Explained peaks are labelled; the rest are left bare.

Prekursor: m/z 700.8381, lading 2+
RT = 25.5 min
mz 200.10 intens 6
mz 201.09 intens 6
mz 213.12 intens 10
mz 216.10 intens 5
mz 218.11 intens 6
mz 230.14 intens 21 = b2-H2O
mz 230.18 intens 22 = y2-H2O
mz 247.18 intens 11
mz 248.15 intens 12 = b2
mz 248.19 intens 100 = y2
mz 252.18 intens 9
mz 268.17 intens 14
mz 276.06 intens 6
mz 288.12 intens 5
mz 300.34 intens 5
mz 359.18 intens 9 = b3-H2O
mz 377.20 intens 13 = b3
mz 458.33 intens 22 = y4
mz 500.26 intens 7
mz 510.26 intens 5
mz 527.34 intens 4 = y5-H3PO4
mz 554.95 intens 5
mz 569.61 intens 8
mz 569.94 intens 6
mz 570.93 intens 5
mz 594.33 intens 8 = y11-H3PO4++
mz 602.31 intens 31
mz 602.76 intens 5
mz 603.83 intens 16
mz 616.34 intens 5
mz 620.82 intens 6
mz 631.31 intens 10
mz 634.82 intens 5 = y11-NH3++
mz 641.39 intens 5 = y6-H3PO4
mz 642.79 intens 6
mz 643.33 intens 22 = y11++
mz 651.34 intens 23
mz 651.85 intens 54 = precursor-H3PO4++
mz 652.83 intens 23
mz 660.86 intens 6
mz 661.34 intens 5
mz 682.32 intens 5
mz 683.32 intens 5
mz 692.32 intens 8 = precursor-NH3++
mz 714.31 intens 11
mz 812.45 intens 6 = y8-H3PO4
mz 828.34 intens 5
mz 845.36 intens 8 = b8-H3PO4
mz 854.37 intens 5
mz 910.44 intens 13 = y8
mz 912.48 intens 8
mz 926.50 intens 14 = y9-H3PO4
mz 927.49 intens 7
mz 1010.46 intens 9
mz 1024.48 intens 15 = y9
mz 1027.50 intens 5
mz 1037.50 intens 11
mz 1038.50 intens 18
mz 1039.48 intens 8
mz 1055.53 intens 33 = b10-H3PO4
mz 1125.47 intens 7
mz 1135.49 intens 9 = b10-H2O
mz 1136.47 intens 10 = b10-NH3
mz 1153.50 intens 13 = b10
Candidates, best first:
- DK[Label:2H(4)]ENGNNS[Phospho]PLPK[Label:2H(4)] [secure]
Elemental formula: C54H82[2H]8N17O24P; Calculated mass: 1399.6584 Da; Error: +2.3 ppm; Matched intensity: 54%; Backbone bonds with an ion: 6 of 11; From protein: Protein FAM117B (FAM117B, Q6P1L5); Position in protein: 442-453; Organism: Homo sapiens; Order taken from the database: G5-S8, P9-L10, P11-K12

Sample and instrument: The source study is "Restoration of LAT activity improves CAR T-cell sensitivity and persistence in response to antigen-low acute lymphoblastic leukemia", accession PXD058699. The sample material stems from Homo sapiens. The sample: strain: Jurkat (CD22BBz CAR clone) co-incubated with NALM6; material: cells; time: 15 min co-incubation; extract: phosphopeptides (TiO2 and Fe-NTA enrichment); fraction: high pH fraction 11. Digestion of the proteins employed trypsin. The instrument was Q Exactive HF-X, and the fragmentation method was HCD.